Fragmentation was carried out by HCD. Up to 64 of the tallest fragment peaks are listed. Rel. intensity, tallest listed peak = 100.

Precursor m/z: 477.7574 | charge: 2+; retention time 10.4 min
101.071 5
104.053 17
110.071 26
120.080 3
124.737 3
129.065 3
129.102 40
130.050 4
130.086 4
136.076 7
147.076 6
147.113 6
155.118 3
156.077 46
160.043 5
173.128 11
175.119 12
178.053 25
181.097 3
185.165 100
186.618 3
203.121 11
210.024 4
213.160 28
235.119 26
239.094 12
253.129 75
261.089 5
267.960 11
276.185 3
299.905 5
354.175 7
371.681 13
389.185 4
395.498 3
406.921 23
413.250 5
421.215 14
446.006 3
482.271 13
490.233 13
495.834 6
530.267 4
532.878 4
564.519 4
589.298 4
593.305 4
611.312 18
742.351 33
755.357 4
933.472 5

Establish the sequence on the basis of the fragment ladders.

With m/z 477.7574 and charge 2+, the precursor has a neutral mass of 953.500 Da.

y series (read from the C-terminus; start 19.018, water plus a proton):
y1 156.077: +137.059 = H
y2 253.129: +97.052 = P
y3 354.175: +101.046 = T
y4 482.271: +128.096 = K
y5 611.312: +129.041 = E
y6 742.351: +131.039 = M
The gap from the last y ion to the whole peptide (MH+) is 212.16, which corresponds to perhaps L/I + V (order unknown)

From these steps alone: <212.16>MEKTPH.

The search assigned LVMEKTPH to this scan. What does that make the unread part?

Gap 212.16 -> LV (212.152)
Whole peptide: calculated 953.500 Da, measured 953.500.

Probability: 99%
What each peak is:
* 104.053 = M immonium
* 110.071 = H immonium
* 156.077 = y1
* 185.165 = a2
* 213.160 = b2
* 235.119 = y2-H2O
* 253.129 = y2
* 261.089 = internal-ME
* 354.175 = y3
* 371.681 = y6++
* 389.185 = internal-MEK
* 421.215 = y7++
* 482.271 = y4
* 490.233 = internal-MEKT
* 593.305 = y5-H2O
* 611.312 = y5
* 742.351 = y6